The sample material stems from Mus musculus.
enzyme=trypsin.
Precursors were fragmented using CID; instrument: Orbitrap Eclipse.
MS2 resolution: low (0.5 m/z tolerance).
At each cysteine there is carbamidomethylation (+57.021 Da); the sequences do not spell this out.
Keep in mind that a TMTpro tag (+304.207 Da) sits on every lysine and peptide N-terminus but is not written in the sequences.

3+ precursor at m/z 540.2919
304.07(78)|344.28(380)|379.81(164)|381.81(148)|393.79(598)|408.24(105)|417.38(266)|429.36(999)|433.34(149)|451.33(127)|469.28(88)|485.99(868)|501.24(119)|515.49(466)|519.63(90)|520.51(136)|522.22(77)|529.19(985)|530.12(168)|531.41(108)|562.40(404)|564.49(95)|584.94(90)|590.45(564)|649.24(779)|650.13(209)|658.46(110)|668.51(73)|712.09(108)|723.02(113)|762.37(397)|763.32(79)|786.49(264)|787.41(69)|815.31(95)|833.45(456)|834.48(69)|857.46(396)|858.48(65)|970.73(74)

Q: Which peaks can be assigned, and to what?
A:
304.07  y2 +ER
649.24  y5 +SEE
762.37  y6 +L
381.81  y6 2+
833.45  y7 +A
417.38  y7 2+
515.49  y9 2+ +PV
590.45  b3 +VGE
786.49  b5 +PV
857.46  b6 +A
429.36  b6 2+
970.73  b7 +L
485.99  b7 2+
529.19  b8 2+ +S
658.46  b10 2+ +EE
723.02  b11 2+ +E
408.24  y7-H2O 2+
520.51  b8-H2O 2+
584.94  b9-H2O 2+
433.34  y3 or a2
562.40  y4 or a3
650.13  y5 isotope
763.32  y6 isotope
787.41  b5 isotope
834.48  y7 isotope
858.48  b6 isotope

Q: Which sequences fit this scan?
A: VGEPVALSEEER
Probability correct: 99%

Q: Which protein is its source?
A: Splicing factor 3B subunit 2 (Sf3b2, Q3UJB0), residues 135 to 146.

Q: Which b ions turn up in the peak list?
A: b3, b5, b6, b7, b8, b10 and b11.

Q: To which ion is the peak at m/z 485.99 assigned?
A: The ion b7 2+ accounts for m/z 485.99: the first 7 residues (VGEPVAL), charge 2+.